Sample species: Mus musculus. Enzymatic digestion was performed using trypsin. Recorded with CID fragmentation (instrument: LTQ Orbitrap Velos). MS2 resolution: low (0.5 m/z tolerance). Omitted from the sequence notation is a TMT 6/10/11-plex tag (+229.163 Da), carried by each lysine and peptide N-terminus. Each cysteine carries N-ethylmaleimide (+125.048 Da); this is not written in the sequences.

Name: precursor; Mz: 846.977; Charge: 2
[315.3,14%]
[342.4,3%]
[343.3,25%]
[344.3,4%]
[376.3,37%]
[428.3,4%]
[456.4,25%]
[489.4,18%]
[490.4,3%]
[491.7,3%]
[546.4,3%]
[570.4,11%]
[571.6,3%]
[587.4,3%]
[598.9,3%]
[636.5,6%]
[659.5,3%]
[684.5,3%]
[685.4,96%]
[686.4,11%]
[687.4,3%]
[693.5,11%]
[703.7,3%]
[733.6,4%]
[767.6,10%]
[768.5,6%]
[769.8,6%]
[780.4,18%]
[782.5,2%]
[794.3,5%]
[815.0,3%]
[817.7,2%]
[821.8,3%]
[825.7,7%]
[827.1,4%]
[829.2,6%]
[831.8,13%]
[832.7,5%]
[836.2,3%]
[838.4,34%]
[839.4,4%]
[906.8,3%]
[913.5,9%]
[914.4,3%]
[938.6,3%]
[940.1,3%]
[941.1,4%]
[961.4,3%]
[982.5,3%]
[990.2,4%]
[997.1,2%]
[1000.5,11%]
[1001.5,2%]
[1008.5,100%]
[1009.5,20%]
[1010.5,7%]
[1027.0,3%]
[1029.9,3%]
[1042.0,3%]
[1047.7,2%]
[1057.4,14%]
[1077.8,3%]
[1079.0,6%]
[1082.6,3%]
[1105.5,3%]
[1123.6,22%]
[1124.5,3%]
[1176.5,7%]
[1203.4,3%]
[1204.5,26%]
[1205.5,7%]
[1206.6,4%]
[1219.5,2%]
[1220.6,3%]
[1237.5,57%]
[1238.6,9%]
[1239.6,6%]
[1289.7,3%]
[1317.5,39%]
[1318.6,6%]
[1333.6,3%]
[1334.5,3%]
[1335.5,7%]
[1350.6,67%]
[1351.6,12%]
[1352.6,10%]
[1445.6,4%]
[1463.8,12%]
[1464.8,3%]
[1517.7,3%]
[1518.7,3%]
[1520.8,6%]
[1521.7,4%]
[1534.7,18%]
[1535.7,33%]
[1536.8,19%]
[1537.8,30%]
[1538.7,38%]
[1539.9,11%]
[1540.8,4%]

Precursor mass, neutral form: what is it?
A neutral mass of 1691.939 Da follows from (m/z − 1.00728) × 2.

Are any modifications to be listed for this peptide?
No, there is none to report.

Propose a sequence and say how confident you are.
IINDCSGFIK [confident, 99%]

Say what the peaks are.
y1+ 376.3 | y2+ 489.4 | y3+ 636.5 | y4+ 693.5 | y5+ 780.4 | y6+ 1008.5 | y7+ 1123.6 | y8+ 1237.5 | y9+ 1350.6 | b1+ 343.3 | b2+ 456.4 | b3+ 570.4 | b4+ 685.4 | b5+ 913.5 | b6+ 1000.5 | b7+ 1057.4 | b8+ 1204.5 | b9+ 1317.5 | y7-H2O+ 1105.5 | y8-H2O+ 1219.5 | y8-NH3+ 1220.6 | y9-NH3+ 1333.6 | b6-H2O+ 982.5 | a1+ 315.3 | a2+ 428.3 | precursor-H2O++ 838.4 | y2+ isotope 490.4 | b3+ isotope 571.6 | b4+ isotope 686.4 | b5+ isotope 914.4 | b6+ isotope 1001.5 | y6+ isotope 1009.5 | y7+ isotope 1124.5 | b8+ isotope 1205.5 | y8+ isotope 1238.6 | b9+ isotope 1318.6 | y9-NH3+ isotope 1334.5 | y9+ isotope 1351.6